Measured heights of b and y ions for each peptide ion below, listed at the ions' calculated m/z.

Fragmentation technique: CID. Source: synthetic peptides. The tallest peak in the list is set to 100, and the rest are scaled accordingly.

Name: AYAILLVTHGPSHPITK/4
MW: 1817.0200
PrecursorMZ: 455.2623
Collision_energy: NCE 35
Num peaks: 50
147.113 1 y1
181.126 1 y3++
199.124 1 y5+++
228.134 1 y6+++
229.652 1 y4++
235.108 8 b2
248.160 1 y2
260.485 1 y7+++
279.492 1 y8+++
298.182 1 y5++
306.145 3 b3
325.179 1 y9+++
358.861 1 y10+++
361.245 1 y3
390.224 1 y7++
391.884 3 y11+++
419.229 2 b4
429.579 4 y12+++
458.297 1 y4
467.273 12 y13+++
487.264 1 y9++
491.790 1 b9++
504.968 18 y14+++
520.300 1 b10++
524.296 1 b15+++
528.647 100 y15+++
532.313 1 b5
537.788 1 y10++
557.979 1 b16+++
583.002 4 y16+++
587.322 3 y11++
595.356 1 y5
612.343 1 b12++
643.864 6 y12++
645.397 1 b6
680.872 1 b13++
682.388 1 y6
700.406 10 y13++
729.399 1 b14++
744.465 1 b7
756.948 1 y14++
779.441 1 y7
785.941 1 b15++
792.467 1 y15++
836.462 1 y8
836.464 1 b16++
845.513 1 b8
973.521 1 y9
1039.594 1 b10
1074.569 1 y10

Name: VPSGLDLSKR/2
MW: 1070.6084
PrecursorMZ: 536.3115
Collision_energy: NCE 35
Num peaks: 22
175.119 2 y1
197.128 2 b2
284.160 1 b3
303.214 1 y2
341.182 1 b4
366.224 1 y6++
390.246 3 y3
394.735 1 y7++
438.251 15 y8++
449.256 1 b9++
454.266 2 b5
486.777 100 y9++
503.330 9 y4
569.293 4 b6
618.357 7 y5
682.377 1 b7
731.441 2 y6
769.409 1 b8
788.462 5 y7
875.495 17 y8
897.504 3 b9
972.547 2 y9

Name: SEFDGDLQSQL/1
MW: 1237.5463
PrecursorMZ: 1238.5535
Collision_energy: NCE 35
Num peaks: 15
364.150 1 b3
475.251 14 y4
479.177 2 b4
536.199 3 b5
588.335 14 y5
651.226 18 b6
703.362 5 y6
760.384 13 y7
764.310 32 b7
875.411 23 y8
892.368 82 b8
979.400 63 b9
1022.479 45 y9
1107.459 100 b10
1151.521 1 y10

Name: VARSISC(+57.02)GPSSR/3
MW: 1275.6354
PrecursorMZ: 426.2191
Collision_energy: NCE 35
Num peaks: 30
171.113 4 b2
175.095 6 y3++
175.119 6 y1
207.627 1 b4++
223.622 36 y4++
252.132 26 y5++
262.151 10 y2
264.169 5 b5++
327.214 5 b3
332.148 52 y6++
349.183 19 y3
375.664 24 y7++
387.700 48 b7++
414.246 34 b4
416.211 62 b8++
432.206 1 y8++
446.236 93 y4
464.737 3 b9++
475.722 5 y9++
503.257 100 y5
508.253 9 b10++
527.330 22 b5
551.769 15 b11++
553.772 28 y10++
589.291 24 y11++
614.362 29 b6
663.288 23 y6
750.320 8 y7
774.393 14 b7
831.414 14 b8

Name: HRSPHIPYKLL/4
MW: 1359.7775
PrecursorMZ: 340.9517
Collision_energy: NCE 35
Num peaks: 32
127.738 1 b3+++
132.102 2 y1
147.587 1 b2++
191.103 1 b3++
205.775 2 b5+++
239.630 1 b4++
243.470 7 b6+++
245.186 1 y2
268.676 1 y4++
294.167 19 b2
308.159 100 b5++
317.202 71 y5++
327.536 1 y8+++
364.701 28 b6++
373.281 9 y3
373.744 9 y6++
381.199 1 b3
408.580 1 y10+++
410.568 6 b10+++
413.228 2 b7++
442.274 1 y7++
478.252 1 b4
490.800 1 y8++
494.759 2 b8++
534.316 1 y9++
536.344 3 y4
558.807 1 b9++
615.311 4 b5
615.349 4 b10++
633.397 21 y5
728.395 1 b6
746.481 1 y6

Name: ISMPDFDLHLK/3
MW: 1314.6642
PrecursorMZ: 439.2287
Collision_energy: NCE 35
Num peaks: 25
147.113 3 y1
199.132 8 y3++
201.123 20 b2
255.674 5 y4++
260.197 4 y2
313.187 2 y5++
332.164 3 b3
386.721 30 y6++
397.256 4 y3
444.235 1 y7++
492.761 97 y8++
510.340 5 y4
528.745 3 b9++
544.244 9 b5
558.281 100 y9++
585.287 5 b10++
601.797 81 y10++
625.367 4 y5
691.312 1 b6
772.435 3 y6
806.339 1 b7
887.462 2 y7
919.423 1 b8
984.515 9 y8
1056.482 1 b9

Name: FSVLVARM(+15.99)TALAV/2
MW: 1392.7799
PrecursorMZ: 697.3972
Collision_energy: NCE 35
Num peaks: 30
235.108 1 b2
302.207 4 y3
334.176 1 b3
373.245 3 y4
387.237 1 b7++
389.218 1 y7++
447.260 2 b4
460.755 1 b8++
474.271 2 y9++
474.292 2 y5
511.279 9 b9++
530.813 2 y10++
546.329 14 b5
546.797 14 b10++
580.347 12 y11++
603.339 54 b11++
617.366 8 b6
621.328 7 y6
638.858 100 b12++
773.467 2 b7
777.429 3 y7
848.466 4 y8
920.502 3 b8
947.534 3 y9
1021.550 6 b9
1060.618 1 y10
1092.587 11 b10
1159.687 1 y11
1205.671 8 b11
1276.708 1 b12

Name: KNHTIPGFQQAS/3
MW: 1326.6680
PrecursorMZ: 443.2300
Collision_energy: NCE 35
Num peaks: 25
177.087 2 y2
241.130 1 b4++
243.145 1 b2
297.672 15 b5++
305.146 1 y3
346.198 1 b6++
374.709 1 b7++
380.204 1 b3
433.204 1 y4
448.243 1 b8++
481.252 1 b4
512.272 5 b9++
543.272 1 y10++
576.301 25 b10++
580.273 1 y5
594.336 30 b5
600.294 1 y11++
611.820 100 b11++
637.294 1 y6
691.389 1 b6
734.347 1 y7
748.410 1 b7
895.478 1 b8
948.479 1 y9
1023.537 1 b9